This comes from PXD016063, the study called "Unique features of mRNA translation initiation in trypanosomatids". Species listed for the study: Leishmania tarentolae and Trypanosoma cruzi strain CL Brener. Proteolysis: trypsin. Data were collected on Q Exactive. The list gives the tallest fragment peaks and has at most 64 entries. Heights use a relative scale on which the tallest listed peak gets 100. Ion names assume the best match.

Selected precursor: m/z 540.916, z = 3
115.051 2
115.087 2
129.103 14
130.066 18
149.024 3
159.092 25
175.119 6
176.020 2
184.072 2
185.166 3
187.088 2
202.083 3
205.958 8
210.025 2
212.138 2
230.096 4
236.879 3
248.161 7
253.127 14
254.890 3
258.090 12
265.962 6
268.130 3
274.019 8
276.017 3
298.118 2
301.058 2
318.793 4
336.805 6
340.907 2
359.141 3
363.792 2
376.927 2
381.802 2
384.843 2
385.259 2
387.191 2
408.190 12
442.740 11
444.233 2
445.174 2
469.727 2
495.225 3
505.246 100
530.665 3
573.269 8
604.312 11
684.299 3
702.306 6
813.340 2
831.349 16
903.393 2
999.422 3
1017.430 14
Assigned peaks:
115.051 b2
129.103 y1-H2O
159.092 immonium W
184.072 b3-H2O
202.083 b3
230.096 internal-PC[+57.0215]-CO
248.161 y2
253.127 y4(2+)
258.090 internal-PC[+57.0215]
298.118 b4-H2O
359.141 internal-PC[+57.0215]T
387.191 y6-NH3(2+)
408.190 y3
445.174 b5
505.246 y4
573.269 b6
604.312 y5
684.299 b7-H2O
702.306 b7
813.340 b8-H2O
831.349 b8
999.422 b9-H2O
1017.430 b9
Call: GGSNEKEEWVPC[+57.0215]TK (confidence 0.99)
Formula: C68H105N19O25S; Calculated mass: 1619.7250 Da; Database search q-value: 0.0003; Protein: Small ribosomal subunit protein uS5 (Tc00.1047053503833.40, Q4DIZ9); Location: 32-45; Species: Trypanosoma cruzi; Precursor neutral mass: 1619.726 Da